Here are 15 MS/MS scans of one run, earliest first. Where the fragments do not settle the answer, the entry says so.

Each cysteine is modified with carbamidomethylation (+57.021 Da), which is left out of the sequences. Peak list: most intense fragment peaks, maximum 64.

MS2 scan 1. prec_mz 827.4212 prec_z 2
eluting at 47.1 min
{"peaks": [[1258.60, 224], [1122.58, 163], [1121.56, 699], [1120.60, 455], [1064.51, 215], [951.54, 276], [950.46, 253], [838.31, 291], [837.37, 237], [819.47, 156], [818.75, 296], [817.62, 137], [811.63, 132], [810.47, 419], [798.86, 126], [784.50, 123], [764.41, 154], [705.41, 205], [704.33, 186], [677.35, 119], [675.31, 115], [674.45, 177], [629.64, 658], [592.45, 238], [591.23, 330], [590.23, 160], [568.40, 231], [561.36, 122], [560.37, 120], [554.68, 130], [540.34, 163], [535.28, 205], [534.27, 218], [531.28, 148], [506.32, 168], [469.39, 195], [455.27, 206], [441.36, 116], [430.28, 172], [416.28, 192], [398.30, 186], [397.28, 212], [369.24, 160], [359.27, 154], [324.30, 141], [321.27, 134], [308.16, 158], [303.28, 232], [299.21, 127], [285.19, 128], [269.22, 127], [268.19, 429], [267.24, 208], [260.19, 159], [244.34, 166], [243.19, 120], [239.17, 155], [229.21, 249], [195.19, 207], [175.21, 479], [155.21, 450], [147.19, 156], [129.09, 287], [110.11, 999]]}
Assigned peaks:
y(1) +R	175.21
y(2) +Q	303.28
y(4) +QE	560.37
y(5) +N	674.45
y(6) +Y	837.37
y(7) +L	950.46
y(9) +GL	1120.60
y(10)^2 +H	629.64
b(2) +[Delta:H(2)C(2)]-AG	155.21
b(3) +I	268.19
b(4) +E	397.28
b(5) +H	534.27
b(6) +G	591.23
b(7) +L	704.33
b(8) +L	817.62
y(2)-H2O	285.19
a(4)	369.24
a(5)	506.32
Imm-H	110.11
Assignment: [Delta:H(2)C(2)]-AGIEHGLLYNQEQR [0.85]; or anything else [0.15]

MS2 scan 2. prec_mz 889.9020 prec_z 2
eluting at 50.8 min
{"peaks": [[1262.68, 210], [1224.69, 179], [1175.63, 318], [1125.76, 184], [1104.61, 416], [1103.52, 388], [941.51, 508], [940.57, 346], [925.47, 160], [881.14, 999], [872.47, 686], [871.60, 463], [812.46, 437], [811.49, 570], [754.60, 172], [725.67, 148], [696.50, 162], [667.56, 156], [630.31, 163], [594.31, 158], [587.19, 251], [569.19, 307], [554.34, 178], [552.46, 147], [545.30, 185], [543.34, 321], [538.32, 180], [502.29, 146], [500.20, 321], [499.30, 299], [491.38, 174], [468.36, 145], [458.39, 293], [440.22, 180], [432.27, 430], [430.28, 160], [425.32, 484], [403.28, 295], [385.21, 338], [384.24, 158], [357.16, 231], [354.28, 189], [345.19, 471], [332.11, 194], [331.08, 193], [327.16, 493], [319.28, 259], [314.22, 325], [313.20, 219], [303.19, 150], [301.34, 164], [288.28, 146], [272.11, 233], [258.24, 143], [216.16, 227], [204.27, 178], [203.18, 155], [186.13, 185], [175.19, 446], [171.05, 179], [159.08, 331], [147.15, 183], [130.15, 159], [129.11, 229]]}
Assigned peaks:
y(1) +R	175.19
y(2) +L	288.28
y(3) +H	425.32
y(4) +E	554.34
y(5) +L	667.56
y(6) +S	754.60
y(7) +G	811.49
y(8) +E	940.57
y(9) +Y	1103.52
y(9)^2	552.46
b(2) +QS	216.16
b(3) +D	331.08
b(12)	1224.69
b(3)-H2O	313.20
b(3)-NH3	314.22
b(4)-H2O	384.24
b(4)-NH3	385.21
b(5)-H2O	499.30
b(5)-NH3	500.20
b(6)-NH3	587.19
a(3)	303.19
Assignment: QSDADSAYEGSLEHLR isolated at M+1 [0.99]

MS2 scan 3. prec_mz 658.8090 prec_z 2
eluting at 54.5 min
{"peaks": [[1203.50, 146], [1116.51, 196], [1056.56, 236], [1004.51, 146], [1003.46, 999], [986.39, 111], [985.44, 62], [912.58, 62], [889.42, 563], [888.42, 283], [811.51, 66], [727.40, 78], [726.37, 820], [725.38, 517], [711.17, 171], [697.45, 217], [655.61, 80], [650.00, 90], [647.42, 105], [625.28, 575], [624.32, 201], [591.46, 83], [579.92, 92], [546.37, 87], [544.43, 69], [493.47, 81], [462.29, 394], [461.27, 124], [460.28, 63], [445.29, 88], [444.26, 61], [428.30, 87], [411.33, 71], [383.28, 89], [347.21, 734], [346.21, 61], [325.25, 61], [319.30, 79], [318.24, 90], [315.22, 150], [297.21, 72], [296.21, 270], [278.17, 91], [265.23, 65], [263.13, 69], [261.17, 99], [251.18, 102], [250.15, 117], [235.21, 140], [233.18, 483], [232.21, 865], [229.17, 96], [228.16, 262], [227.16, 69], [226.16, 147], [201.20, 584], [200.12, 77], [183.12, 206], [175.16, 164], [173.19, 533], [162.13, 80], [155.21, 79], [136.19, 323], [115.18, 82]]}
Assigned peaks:
y(1) +R	175.16
y(2) +G	232.21
y(3) +D	347.21
y(4) +N[Deamidated]	462.29
y(5) +Y	625.28
y(6) +T	726.37
y(7) +Y	889.42
y(8) +N	1003.46
y(9) +L	1116.51
y(10) +S	1203.50
b(2) +LS	201.20
b(4) +LN	428.30
b(5) +Y	591.46
y(4)-H2O	444.26
y(8)-H2O	985.44
y(8)-NH3	986.39
b(2)-H2O	183.12
b(3)-H2O	296.21
b(4)-NH3	411.33
a(2)	173.19
y(7)^2 or y(4)-NH3	445.29
precursor-H2O^2	650.00
Imm-Y	136.19
y(6) iso1	727.40
y(8) iso1	1004.51
Assignment: LSLNYTYN[Deamidated]DGR [0.95]

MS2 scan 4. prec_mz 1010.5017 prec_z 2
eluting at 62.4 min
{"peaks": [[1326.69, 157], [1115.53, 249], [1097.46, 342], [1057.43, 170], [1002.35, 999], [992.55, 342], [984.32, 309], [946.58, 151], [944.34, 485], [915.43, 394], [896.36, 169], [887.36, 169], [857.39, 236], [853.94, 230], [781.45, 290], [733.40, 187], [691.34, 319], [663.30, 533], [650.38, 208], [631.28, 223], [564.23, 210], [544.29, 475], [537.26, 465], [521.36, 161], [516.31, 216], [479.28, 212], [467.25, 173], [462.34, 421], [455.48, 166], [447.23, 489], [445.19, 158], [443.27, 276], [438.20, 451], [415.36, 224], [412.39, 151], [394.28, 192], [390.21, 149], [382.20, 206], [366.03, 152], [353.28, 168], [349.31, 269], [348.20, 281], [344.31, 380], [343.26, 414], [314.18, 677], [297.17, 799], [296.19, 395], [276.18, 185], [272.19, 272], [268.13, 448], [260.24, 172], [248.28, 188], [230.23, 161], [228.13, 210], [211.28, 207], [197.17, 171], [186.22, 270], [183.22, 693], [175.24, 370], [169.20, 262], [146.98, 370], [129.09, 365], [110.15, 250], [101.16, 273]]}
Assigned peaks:
y(1) +K	146.98
y(2) +T	248.28
y(4) +IT	462.34
y(6) +TW[Dioxidation]	781.45
y(7) +D	896.36
y(9) +SN	1097.46
y(12) +GTA	1326.69
y(16)^2	853.94
y(18)^2 +GQ	946.58
b(2) +QG	186.22
b(3) +Q	314.18
y(1)-H2O	129.09
y(2)-H2O	230.23
y(4)-NH3	445.19
b(2)-NH3	169.20
b(3)-H2O	296.19
b(3)-NH3	297.17
b(4)-NH3	394.28
b(6)-NH3	564.23
b(8)-H2O	733.40
b(11)-H2O	992.55
a(1)	101.16
precursor-NH3^2	1002.35
Assignment: QGQPIGLGTASNDTW[Dioxidation]ITTK [0.90]

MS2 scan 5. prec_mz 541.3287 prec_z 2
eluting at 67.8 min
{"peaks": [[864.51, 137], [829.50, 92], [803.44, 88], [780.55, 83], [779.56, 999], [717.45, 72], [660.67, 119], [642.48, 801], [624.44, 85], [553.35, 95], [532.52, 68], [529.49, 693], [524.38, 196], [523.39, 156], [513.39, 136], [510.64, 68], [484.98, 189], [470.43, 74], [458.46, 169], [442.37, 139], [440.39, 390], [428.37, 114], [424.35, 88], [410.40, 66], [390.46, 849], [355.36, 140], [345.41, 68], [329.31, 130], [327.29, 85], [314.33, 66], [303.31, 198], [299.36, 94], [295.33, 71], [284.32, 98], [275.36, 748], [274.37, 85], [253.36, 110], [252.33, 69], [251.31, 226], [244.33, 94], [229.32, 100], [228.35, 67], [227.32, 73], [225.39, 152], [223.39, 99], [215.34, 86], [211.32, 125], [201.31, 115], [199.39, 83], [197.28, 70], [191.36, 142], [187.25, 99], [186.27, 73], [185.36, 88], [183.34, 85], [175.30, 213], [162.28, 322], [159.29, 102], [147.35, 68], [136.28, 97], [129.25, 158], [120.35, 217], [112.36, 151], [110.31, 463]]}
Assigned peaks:
y(1) +R	175.30
y(3) +VA	345.41
y(4) +L	458.46
y(5) +A	529.49
y(6) +L	642.48
y(7) +H	779.56
y(7)^2	390.46
b(2) +[Delta:H(2)C(2)]-IY	303.31
b(3) +H	440.39
b(4) +L	553.35
b(5) +A	624.44
y(3)-H2O	327.29
a(2)	275.36
precursor-H2O^2	532.52
Imm-H	110.31
Imm-Y	136.28
y(7) iso1	780.55
Assignment: [Delta:H(2)C(2)]-IYHLALVAR [0.70]; or anything else [0.30]

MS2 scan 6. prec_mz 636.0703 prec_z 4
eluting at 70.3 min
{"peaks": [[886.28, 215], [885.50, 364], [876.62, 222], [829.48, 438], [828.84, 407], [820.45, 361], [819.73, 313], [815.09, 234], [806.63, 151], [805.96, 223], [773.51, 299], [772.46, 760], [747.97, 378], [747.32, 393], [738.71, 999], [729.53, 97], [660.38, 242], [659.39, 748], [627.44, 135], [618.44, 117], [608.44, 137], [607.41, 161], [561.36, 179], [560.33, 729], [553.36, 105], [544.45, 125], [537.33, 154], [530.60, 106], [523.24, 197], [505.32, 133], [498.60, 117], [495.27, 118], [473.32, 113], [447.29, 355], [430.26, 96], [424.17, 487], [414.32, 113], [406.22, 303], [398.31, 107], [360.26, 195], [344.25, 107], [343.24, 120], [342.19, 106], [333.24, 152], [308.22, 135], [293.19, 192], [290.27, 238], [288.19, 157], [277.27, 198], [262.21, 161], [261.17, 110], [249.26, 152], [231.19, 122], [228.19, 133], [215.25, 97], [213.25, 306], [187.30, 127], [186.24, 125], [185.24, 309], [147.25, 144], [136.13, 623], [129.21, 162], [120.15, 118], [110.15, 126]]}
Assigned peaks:
y(1) +K	147.25
y(2) +D	262.21
y(3) +A	333.24
y(4) +N	447.29
y(5) +L	560.33
y(6) +V	659.39
y(7) +I	772.46
b(2) +[Acetyl]-HK	308.22
b(13)^2	747.32
b(14)^2 +Y	828.84
y(4)-NH3	430.26
b(15)-H2O^2 or y(16)-H2O^2	876.62
Imm-H	110.15
Imm-Y	136.13
y(5) iso1	561.36
y(6) iso1	660.38
y(7) iso1	773.51
Assignment: [Acetyl]-HKAEYTPHVDTGDYIIVLNADK [0.65]; or anything else [0.35]

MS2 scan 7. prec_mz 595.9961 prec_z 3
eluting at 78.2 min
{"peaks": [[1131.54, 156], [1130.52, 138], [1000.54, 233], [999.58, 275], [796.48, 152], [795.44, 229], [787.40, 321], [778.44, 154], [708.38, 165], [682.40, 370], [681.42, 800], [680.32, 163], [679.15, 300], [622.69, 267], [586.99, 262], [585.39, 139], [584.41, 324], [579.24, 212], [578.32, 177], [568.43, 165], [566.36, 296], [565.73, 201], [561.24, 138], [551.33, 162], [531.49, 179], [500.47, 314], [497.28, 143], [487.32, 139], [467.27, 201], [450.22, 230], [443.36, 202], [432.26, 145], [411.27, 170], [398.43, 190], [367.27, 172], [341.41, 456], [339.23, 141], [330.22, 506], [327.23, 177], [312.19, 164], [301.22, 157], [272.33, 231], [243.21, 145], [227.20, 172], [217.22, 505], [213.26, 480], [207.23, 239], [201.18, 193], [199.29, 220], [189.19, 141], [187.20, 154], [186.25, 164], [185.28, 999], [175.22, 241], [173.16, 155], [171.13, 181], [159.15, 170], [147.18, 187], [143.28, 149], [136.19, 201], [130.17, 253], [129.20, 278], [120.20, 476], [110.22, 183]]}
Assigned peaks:
y(1) +R	175.22
y(4) +SKP	487.32
y(5) +P	584.41
y(6) +P	681.42
y(6)^2	341.41
y(7) +N	795.44
y(7)^2	398.43
y(9) +GF	999.58
y(9)^2	500.47
y(10) +M	1130.52
y(10)^2	565.73
y(11)^2 +L	622.69
y(12)^2 +L	679.15
y(14)^2 +SE	787.40
b(2) +VL	213.26
b(4)-H2O	411.27
a(2)	185.28
y(2) or a(3)	272.33
Imm-F	120.20
y(5) iso1	585.39
y(6) iso1	682.40
y(7) iso1	796.48
Assignment: VLSELLMGFNPPSKPR isolated at M+1 [0.99]

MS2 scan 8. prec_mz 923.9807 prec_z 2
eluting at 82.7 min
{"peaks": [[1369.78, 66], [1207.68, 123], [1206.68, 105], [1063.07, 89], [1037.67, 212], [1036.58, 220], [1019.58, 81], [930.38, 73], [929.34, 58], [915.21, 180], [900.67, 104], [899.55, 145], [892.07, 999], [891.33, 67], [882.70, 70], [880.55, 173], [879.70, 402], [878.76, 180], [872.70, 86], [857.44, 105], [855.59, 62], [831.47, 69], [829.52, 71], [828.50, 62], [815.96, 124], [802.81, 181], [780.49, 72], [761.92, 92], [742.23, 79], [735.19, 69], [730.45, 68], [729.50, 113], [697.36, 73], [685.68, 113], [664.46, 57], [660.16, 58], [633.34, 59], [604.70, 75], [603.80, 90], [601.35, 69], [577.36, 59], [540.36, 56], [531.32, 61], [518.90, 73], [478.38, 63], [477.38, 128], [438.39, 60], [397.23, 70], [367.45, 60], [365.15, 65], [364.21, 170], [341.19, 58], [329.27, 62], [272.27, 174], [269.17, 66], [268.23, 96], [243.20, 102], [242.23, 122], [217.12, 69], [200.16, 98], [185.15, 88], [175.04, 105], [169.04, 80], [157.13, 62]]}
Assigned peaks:
y(1) +R	175.04
y(5)	601.35
y(6) +Q	729.50
y(7) +V	828.50
y(8) +A	899.55
y(9) +H	1036.58
y(9)^2	518.90
y(11) +GI	1206.68
y(11)^2	603.80
y(12) +Y	1369.78
y(12)^2	685.68
y(13)^2 +I	742.23
y(15)^2 +EM[Oxidation]	879.70
b(2) +SE	217.12
b(3) +M[Oxidation]	364.21
b(4) +I	477.38
b(6) +YG	697.36
y(1)-H2O	157.13
y(9)-NH3	1019.58
b(8)-H2O	929.34
y(6) iso1	730.45
y(8) iso1	900.67
Assignment: SEM[Oxidation]IYGIHAVQALLER isolated at M+1 [0.99]

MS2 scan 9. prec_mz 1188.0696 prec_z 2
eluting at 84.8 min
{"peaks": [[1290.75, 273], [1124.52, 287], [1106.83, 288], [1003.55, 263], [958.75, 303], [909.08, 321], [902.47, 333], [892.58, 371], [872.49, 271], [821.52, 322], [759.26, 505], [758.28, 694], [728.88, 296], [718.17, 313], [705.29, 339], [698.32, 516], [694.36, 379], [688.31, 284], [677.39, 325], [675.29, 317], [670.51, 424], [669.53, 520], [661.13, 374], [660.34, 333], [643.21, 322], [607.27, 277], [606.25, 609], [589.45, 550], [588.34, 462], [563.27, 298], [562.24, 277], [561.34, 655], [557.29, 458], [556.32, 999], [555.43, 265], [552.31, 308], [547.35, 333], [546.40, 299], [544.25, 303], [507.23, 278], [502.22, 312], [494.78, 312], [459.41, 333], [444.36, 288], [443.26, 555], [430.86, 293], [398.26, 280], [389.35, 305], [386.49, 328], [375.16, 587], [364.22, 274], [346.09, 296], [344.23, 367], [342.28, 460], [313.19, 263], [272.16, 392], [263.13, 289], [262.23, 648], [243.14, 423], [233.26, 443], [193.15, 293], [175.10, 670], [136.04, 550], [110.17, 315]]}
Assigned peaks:
y(1) +R	175.10
y(2) +S	262.23
y(3) +I	375.16
y(5) +SV	561.34
y(6) +H	698.32
y(8) +GM[Oxidation]	902.47
y(9) +T	1003.55
b(2) +VY	263.13
b(3) +T	364.22
b(5) +NQ	606.25
b(6) +V	705.29
b(3)-H2O	346.09
b(5)-H2O	588.34
b(6)-NH3	688.31
Imm-H	110.17
Imm-Y	136.04
y(5) iso1	562.24
b(5) iso1	607.27
Assignment: VYTNQVWEGFFTGM[Oxidation]HSVISR isolated at M+1 [0.99]

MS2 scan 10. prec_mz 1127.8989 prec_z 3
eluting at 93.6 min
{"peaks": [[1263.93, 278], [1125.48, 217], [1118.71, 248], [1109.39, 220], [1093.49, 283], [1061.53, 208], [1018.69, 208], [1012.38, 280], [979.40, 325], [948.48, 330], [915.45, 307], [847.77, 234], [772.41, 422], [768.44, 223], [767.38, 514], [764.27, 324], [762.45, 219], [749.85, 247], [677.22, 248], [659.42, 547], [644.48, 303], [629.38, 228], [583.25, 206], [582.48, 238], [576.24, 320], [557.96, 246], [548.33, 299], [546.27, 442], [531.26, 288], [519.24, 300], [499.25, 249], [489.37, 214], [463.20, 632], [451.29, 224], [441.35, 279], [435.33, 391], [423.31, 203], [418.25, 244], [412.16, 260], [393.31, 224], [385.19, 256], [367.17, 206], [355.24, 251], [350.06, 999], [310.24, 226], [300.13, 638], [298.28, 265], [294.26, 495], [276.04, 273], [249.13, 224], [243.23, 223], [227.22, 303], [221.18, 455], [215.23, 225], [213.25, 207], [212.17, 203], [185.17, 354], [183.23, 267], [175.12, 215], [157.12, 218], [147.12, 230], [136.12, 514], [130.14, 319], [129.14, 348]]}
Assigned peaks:
y(1) +K	147.12
y(2) +F	294.26
y(3) +V	393.31
y(7)	764.27
y(9) +TM[Oxidation]	1012.38
y(10) +L	1125.48
y(13)^2 +PIY	749.85
b(2) +YG	221.18
b(3) +E	350.06
b(4) +L	463.20
b(5) +L	576.24
b(6) +T	677.22
y(1)-H2O	129.14
y(2)-H2O	276.04
b(7)-H2O	772.41
a(5)	548.33
a(7)	762.45
Imm-Y	136.12
Assignment: YGELLTLPNADRVNPDNPIYLTM[Oxidation]AGNEVFK isolated at M+1 [0.85]; or anything else [0.15]

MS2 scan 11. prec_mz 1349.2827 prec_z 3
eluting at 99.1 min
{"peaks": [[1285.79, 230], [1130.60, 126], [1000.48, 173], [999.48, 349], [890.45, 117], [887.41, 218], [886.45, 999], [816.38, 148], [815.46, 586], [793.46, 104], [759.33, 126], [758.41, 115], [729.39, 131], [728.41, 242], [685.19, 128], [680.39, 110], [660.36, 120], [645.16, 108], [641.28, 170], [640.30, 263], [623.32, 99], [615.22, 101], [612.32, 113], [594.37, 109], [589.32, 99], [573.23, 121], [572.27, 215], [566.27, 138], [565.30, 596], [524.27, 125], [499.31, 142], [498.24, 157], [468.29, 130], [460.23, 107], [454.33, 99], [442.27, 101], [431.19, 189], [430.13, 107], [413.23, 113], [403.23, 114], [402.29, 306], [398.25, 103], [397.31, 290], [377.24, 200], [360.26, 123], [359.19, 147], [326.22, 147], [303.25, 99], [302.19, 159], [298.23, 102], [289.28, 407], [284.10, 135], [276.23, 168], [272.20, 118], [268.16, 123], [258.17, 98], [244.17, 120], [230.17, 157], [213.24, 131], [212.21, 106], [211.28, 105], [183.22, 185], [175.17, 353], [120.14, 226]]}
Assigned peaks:
y(1) +R	175.17
y(2) +N	289.28
y(3) +I	402.29
y(4) +Y	565.30
y(5) +Y	728.41
y(6) +S	815.46
y(7) +A	886.45
y(8) +I	999.48
y(9) +M	1130.60
b(3) +EAT	302.19
y(2)-NH3	272.20
b(3)-H2O	284.10
b(4)-H2O	431.19
b(6)-H2O	660.36
b(8)-H2O	890.45
y(11)^2 or b(12)-H2O^2	680.39
Imm-F	120.14
y(3) iso1	403.23
y(4) iso1	566.27
y(5) iso1	729.39
y(6) iso1	816.38
y(7) iso1	887.41
y(8) iso1	1000.48
Assignment: EATFQTTEPTRDEFPLGEAGDVM[Oxidation]FNDMIASYYINR isolated at M+1 [0.85]; or anything else [0.15]

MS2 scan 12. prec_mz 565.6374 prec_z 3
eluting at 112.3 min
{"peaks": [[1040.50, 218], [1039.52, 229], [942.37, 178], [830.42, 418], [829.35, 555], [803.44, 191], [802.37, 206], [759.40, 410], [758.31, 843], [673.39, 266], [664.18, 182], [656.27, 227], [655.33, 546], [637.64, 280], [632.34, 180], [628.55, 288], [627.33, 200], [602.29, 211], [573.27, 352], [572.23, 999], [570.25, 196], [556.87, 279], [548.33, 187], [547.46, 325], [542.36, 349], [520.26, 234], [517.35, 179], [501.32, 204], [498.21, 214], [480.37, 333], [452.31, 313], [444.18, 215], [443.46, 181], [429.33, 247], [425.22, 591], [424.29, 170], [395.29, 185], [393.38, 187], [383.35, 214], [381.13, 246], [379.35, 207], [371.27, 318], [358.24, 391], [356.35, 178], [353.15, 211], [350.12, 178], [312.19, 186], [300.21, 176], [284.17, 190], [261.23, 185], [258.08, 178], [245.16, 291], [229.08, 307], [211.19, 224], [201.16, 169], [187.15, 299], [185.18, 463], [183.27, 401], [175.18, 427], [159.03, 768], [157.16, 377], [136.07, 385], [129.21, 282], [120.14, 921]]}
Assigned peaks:
y(1) +R	175.18
y(3) +YS	425.22
y(4) +F	572.23
y(5) +W	758.31
y(6) +A	829.35
y(7) +L	942.37
y(8) +P	1039.52
y(8)^2	520.26
b(2) +LA	185.18
b(5) +LDE	542.36
b(6) +L	655.33
y(10)-H2O^2	632.34
b(4)-H2O	395.29
b(8)-H2O^2	424.29
a(2)	157.16
a(6)	627.33
Imm-F	120.14
Imm-Y	136.07
Imm-W	159.03
y(4) iso1	573.27
b(6) iso1	656.27
y(5) iso1	759.40
Assignment: LALDELPLAWFYSR isolated at M+1 [0.65]; or LALDELPIAWFYSR isolated at M+1 [0.35]
The sequence fits with Ile and with Leu.

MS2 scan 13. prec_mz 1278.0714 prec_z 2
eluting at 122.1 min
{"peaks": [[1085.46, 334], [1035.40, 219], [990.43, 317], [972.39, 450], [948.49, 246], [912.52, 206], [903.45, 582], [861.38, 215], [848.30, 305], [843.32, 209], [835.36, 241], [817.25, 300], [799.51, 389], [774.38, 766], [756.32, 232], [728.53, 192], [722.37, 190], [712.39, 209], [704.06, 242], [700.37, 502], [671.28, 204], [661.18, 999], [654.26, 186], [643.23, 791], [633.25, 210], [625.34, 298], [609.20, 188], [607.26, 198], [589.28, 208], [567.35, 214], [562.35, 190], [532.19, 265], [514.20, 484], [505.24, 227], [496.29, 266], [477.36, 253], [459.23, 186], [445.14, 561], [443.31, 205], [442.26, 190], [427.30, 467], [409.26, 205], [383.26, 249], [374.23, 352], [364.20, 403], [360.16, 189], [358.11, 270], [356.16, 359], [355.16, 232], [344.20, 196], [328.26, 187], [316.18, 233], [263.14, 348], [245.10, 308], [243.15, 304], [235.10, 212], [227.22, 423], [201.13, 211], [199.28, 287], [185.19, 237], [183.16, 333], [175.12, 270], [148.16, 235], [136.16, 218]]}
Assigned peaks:
y(1) +E	148.16
y(2) +D	263.14
y(4) +LE	505.24
b(2) +[Acetyl]-AS	201.13
b(3) +D	316.18
b(4) +E	445.14
b(5) +S	532.19
b(6) +E	661.18
b(7) +L	774.38
b(8) +E	903.45
b(9) +S	990.43
b(2)-H2O	183.16
b(5)-H2O	514.20
b(6)-H2O	643.23
b(7)-H2O	756.32
b(9)-H2O	972.39
b(10)-H2O	1085.46
a(6)	633.25
Imm-Y	136.16
Assignment: [Acetyl]-ASDESELESLLDATAYEALLEDE [0.90]

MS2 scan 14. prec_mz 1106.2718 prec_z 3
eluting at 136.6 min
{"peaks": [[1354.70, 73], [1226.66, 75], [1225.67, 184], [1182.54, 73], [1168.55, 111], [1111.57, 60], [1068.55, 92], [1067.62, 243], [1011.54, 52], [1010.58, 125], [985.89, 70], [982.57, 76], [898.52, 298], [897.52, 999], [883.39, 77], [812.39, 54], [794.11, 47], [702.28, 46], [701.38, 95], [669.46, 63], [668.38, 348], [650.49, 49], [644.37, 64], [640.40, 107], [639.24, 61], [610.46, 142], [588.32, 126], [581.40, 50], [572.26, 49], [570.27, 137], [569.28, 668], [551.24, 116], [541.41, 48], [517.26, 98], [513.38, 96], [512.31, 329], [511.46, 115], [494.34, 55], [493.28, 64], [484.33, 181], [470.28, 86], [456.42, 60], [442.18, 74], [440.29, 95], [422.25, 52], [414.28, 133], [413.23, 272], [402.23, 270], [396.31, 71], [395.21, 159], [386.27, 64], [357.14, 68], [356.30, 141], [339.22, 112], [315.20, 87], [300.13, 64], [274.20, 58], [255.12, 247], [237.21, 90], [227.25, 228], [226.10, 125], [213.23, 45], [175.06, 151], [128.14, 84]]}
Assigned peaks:
y(1) +R	175.06
y(4) +GGI	402.23
y(5) +D	517.26
y(6) +A	588.32
y(7) +I	701.38
y(9) +PV	897.52
y(10) +I	1010.58
y(11) +G	1067.62
y(12) +T	1168.55
y(13) +G	1225.67
y(14) +E	1354.70
b(2) +[Acetyl]-IV	255.12
b(3) +T	356.30
b(4) +G	413.23
b(5) +V	512.31
b(6) +G	569.28
b(7) +V	668.38
b(2)-H2O	237.21
b(3)-NH3	339.22
b(4)-H2O	395.21
b(6)-H2O	551.24
a(1)	128.14
a(2)	227.25
a(5)	484.33
a(6)	541.41
a(7)	640.40
b(5) iso1	513.38
b(7) iso1	669.46
y(7) iso1	702.28
y(9) iso1	898.52
y(11) iso1	1068.55
y(13) iso1	1226.66
Assignment: [Acetyl]-IVTGVGVPQITAVSDAVEALEGTGIPVIADGGIR [0.90]

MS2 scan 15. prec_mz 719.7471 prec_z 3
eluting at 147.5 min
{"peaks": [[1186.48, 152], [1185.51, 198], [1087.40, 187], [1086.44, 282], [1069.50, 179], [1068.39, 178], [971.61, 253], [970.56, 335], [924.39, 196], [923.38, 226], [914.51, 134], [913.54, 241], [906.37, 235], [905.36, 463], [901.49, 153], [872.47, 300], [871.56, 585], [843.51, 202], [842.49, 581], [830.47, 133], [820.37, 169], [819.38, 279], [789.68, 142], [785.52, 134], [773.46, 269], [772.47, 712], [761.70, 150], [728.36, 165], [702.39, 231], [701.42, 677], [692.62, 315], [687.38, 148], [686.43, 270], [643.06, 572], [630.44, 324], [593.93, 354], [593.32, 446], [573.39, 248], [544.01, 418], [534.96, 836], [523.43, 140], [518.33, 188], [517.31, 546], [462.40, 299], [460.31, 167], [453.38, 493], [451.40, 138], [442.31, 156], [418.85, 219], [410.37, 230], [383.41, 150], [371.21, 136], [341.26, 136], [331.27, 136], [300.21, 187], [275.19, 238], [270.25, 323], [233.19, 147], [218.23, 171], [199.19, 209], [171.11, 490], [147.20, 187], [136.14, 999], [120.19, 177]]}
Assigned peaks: no ion series assigned
Assignment: not identified

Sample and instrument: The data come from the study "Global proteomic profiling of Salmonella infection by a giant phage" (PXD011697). Sampled organism(s): Salmonella phage SPN3US. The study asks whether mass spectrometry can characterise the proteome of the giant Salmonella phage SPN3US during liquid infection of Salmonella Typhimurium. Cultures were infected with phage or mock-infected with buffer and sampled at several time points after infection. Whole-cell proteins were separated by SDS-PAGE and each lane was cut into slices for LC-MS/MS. The sample: material: cells; medium: M9CA medium with glucose. Enzymatic digestion was performed using trypsin. The peptides were measured on Orbitrap Fusion Lumos. Fragments were measured at unit resolution, so match them within 0.5 m/z.